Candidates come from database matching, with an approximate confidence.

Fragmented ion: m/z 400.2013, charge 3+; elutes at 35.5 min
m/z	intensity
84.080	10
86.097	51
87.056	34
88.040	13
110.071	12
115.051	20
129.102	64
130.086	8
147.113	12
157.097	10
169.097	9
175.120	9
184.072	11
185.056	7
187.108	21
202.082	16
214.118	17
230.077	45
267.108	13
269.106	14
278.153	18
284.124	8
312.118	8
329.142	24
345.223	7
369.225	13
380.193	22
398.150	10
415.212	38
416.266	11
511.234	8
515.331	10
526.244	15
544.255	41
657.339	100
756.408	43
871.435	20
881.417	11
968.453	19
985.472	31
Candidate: GGVNDVLEHMK
Chance of being right: 0.99
Next best: nothing close
Precursor mass error: +0.7 ppm; Intensity explained: 82%; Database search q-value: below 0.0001; Protein match: Glucose-6-phosphate isomerase (SMACR_00816, A0A8S9A3C7); Observed mass: 1197.582 Da; Stretches of unproven order: none
Identified fragments: 84.080 [immonium K-NH3], 86.097 [immonium L/I], 87.056 [a2], 88.040 [immonium D], 110.071 [immonium H], 115.051 [b2], 129.102 [y1-H2O], 130.086 [y1-NH3], 147.113 [y1], 157.097 [int GV], 202.082 [int ND-CO], 214.118 [b3], 230.077 [int ND], 267.108 [int EH], 269.106 [int HM], 278.153 [y2], 380.193 [int LEH], 398.150 [int EHM], 415.212 [y3], 511.234 [int LEHM], 526.244 [y4-H2O], 544.255 [y4], 657.339 [y5], 756.408 [y6], 871.435 [y7], 968.453 [y8-NH3], 985.472 [y8]

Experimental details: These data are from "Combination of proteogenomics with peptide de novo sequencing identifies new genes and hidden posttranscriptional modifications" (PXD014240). Sample source (organism): Sordaria macrospora. The sample: strain: R19027 (wild type); genotype: wild type; genome: PRJNA391581; material: mycelium; time: 7 days; medium: BMM liquid medium; method: trypsin digestion, pH 8. Enzyme: trypsin.